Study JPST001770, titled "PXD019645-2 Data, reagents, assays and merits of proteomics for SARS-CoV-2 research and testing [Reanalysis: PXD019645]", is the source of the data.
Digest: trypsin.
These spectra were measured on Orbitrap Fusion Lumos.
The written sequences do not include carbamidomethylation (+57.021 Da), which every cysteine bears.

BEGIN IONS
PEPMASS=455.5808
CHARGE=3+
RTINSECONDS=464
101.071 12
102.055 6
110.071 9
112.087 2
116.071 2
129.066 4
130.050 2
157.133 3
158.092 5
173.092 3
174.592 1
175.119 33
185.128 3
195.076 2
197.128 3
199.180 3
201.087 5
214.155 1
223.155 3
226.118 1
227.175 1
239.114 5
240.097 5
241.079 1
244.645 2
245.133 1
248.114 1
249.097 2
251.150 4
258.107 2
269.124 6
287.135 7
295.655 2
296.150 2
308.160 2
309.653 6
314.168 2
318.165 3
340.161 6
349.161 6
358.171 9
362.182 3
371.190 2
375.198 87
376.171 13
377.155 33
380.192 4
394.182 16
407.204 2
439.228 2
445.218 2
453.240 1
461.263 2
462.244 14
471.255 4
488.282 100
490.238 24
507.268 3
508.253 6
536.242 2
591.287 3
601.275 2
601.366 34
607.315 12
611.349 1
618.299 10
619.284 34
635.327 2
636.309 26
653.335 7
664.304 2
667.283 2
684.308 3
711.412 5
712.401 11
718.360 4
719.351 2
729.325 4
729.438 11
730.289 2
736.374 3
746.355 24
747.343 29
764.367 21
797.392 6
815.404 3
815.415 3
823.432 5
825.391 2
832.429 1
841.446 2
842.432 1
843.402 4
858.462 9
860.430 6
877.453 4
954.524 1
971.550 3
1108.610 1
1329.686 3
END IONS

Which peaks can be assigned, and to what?
101.071: a1, 102.055: Imm-E, 110.071: Imm-H, 112.087: Imm-R-17, 157.133: int(LA-28), 158.092: y1-17, 173.092: int(AE-28), 175.119: y1, 185.128: int(LA), 199.180: int(LL-28), 201.087: int(AE), 223.155: int(HI-28), 227.175: int(LL), 239.114: b2-18, 240.097: b2-17, 244.645: y4(2+), 245.133: b4-18(2+), 251.150: int(HI), 258.107: int(EQ), 287.135: y2-17, 309.653: b5-18(2+), 314.168: int(LAE), 358.171: y3-17, 362.182: int(HIE-18), 371.190: int(IEQ), 375.198: y3, 376.171: b3-18, 377.155: b3-17, 380.192: int(HIE), 394.182: b3, 439.228: b7(2+), 471.255: y4-17, 488.282: y4, 490.238: b4-17, 507.268: b4, 508.253: int(QHIE), 601.366: y5, 618.299: b5-18, 619.284: b5-17, 636.309: b5, 711.412: y6-18, 712.401: y6-17, 736.374: a6, 746.355: b6-18, 747.343: b6-17, 764.367: b6, 841.446: y7-17, 858.462: y7, 860.430: b7-17, 877.453: b7, 954.524: y8-17, 971.550: y8, 1108.610: y9

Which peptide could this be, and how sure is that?
QQHIEQLLAER
Estimated confidence: 0.99
Alternative assignments: none found

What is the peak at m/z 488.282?
At m/z 488.282 the ion is y4, which denotes the last 4 residues (LAER), charge 1+.

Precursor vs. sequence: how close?
Calculation gives m/z 455.5809, hence an error of -0.2 ppm.

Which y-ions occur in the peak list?
y1, y3, y4, y5, y7, y8 and y9.

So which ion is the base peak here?
The signal at m/z 488.282 corresponds to y4, namely the last 4 residues (LAER), charge 1+.